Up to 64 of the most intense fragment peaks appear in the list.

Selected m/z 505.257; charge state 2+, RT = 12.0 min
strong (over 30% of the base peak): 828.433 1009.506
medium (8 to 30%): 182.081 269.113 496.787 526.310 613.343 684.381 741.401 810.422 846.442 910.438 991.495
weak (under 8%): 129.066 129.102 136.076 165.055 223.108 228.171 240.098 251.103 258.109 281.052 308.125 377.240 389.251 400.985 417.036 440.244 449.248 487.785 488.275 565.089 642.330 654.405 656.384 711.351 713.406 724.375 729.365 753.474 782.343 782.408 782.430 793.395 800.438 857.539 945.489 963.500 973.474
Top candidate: VKRNDAGSY - 0.99
Elemental formula: C42H68N14O15 | Theoretical neutral mass: 1008.4989 Da | Backbone bonds with an ion: 6 of 8 | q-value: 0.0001 | Neutral mass: 1008.499 Da
Ions assigned: precursor (1009.506), b(8) (828.433), b(7) (741.401), b(8)-H2O (810.422), y(1) (182.081), b(6) (684.381), b(5) (613.343), y(2) (269.113), y(8) (910.438), y(7) (782.343), a(8) (800.438), Imm-Y (136.076), y(2)-H2O (251.103), a(7) (713.406), b(2) (228.171), a(6) (656.384), y(3)-H2O (308.125), b(7)-NH3 (724.375)
Likely co-fragmented peptide: EQVKHRTL/2 at m/z 505.79, with b(2) (258.109), y(3) (389.251), y(4) (526.310), y(5) (654.405), y(6) (753.474)

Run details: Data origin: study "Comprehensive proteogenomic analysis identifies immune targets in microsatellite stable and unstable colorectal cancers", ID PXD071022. Organism of origin: Homo sapiens. Experimental condition: material: primary tumor tissue (colon); clinical group: colorectal adenocarcinoma; extract: HLA class I peptides (W6/32 immunoprecipitation). A protease was not used on the sample before the peptides were measured. The experiment used Orbitrap Ascend as its mass spectrometer.